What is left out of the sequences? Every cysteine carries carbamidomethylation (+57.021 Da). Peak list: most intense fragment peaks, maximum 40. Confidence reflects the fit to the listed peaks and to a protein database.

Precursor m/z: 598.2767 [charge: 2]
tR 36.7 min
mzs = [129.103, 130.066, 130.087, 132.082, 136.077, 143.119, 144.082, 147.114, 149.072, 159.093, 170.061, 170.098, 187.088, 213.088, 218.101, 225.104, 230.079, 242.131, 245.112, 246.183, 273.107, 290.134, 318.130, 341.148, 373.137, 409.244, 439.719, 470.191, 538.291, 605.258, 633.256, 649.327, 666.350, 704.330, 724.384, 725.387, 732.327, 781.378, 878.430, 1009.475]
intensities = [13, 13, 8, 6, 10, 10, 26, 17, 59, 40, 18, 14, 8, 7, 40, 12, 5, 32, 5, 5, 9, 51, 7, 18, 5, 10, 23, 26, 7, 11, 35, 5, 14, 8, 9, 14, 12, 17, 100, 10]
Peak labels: y1 +K (147.114); y2 +V (246.183); y3 +Y (409.244); y4 +E (538.291); y5 +Q (666.350); y6 +D (781.378); y7 +P (878.430); y7^2+ (439.719); y8 +M (1009.475); b2 +WM (318.130); y1-H2O (129.103); y1-NH3 (130.087); y5-NH3 (649.327); a2 (290.134); internal PD (213.088); internal PDQ (341.148); internal DQE (373.137); internal PDQE (470.191); internal PDQEY (633.256); internal PDQEYV (732.327); imm Y (136.077); imm W (159.093)
Top candidate: WMPDQEYVK (confidence 99%)
Calculated mass: 1194.5379 Da | Mass error: +0.8 ppm | Intensity explained: 59% | Bond coverage: 8 of 8 | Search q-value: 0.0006 | Neutral mass: 1194.539 Da

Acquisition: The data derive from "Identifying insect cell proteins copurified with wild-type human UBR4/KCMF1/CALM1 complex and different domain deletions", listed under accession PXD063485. The sample was taken from Trichoplusia ni. Recorded for this sample: strain: High Five cells; material: purified recombinant human UBR4/KCMF1/CALM1 complex with copurified insect proteins; extract: HisTrap affinity and size-exclusion purification. Digest: trypsin. The fragmentation method was HCD, and the measurements were made on Orbitrap Exploris 480.